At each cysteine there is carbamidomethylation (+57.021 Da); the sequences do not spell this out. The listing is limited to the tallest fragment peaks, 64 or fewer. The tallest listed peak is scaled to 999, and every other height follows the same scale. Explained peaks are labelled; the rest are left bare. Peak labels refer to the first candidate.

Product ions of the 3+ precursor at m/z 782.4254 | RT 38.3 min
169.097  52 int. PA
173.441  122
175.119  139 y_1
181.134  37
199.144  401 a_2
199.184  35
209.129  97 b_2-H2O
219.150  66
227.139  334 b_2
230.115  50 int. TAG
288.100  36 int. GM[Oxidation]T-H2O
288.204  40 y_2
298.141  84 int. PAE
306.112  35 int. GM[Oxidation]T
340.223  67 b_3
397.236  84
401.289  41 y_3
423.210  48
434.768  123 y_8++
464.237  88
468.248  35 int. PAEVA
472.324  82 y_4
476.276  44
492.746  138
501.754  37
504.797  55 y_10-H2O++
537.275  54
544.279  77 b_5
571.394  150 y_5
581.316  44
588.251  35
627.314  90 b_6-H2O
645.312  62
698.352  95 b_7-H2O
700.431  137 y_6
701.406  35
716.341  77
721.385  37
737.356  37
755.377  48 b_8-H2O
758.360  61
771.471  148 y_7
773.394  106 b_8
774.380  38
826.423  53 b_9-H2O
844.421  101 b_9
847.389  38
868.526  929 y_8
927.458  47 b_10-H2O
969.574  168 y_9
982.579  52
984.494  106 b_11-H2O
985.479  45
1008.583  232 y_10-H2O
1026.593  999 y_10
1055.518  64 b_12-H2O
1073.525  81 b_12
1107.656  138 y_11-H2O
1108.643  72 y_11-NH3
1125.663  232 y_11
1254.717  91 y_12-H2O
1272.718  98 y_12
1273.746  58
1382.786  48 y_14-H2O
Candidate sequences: {"[Acetyl]-ALIGM[Oxidation]TAGATGAFVGTPAEVALIR": "leaning, 75%"}

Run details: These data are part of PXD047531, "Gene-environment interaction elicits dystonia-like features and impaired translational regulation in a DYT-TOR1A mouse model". Organism of origin: Mus musculus. The sample: material: cerebral cortex; treatment: naive (no nerve injury); fraction: 5. Digestion enzyme: trypsin. Fragmentation was carried out by HCD, with Orbitrap Fusion as the instrument.